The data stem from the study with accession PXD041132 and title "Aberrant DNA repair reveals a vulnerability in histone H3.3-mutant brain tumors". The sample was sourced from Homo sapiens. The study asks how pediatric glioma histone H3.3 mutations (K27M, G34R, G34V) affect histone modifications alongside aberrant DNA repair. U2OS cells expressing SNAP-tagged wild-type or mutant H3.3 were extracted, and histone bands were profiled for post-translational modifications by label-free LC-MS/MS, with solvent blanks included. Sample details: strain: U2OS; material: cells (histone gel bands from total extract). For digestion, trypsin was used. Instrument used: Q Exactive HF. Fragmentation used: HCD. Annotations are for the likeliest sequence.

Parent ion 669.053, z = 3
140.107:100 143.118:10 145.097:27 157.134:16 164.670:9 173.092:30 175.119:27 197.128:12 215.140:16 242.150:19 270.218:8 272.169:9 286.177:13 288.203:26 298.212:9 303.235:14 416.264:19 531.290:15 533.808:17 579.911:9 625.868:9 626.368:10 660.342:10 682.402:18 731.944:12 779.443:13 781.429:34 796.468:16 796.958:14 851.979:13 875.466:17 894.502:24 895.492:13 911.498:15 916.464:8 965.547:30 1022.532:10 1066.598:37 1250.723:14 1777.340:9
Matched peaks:
175.119  y1 +R
416.264  y4 +GLA
531.290  y5 +D
781.429  y7 +IH
894.502  y8 +L
965.547  y9 +A
1066.598  y10 +T
533.808  y10++
1250.723  y11 +K[Propionyl]
625.868  y11++
682.402  y12++ +L
731.944  y13++ +V
796.468  y14++ +E
173.092  b2 +TA
286.177  b3 +L
851.979  y15-NH3++
145.097  a2
242.150  internal LQ
270.218  internal LK[Propionyl]-CO
298.212  internal LK[Propionyl]
626.368  y11++ isotope
ID: TALQEVLK[Propionyl]TALIHDGLAR (90%)
Chemical formula: C89H153N25O27 | Monoisotopic mass: 2004.1368 Da | Bond coverage: 13 of 17 | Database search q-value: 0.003 | Species: Homo sapiens | Neutral mass: 2004.137 Da | Peptide ends: one end was not made by the enzyme | Residues the ladder does not order: T1-A2, I12-H13, G15-A17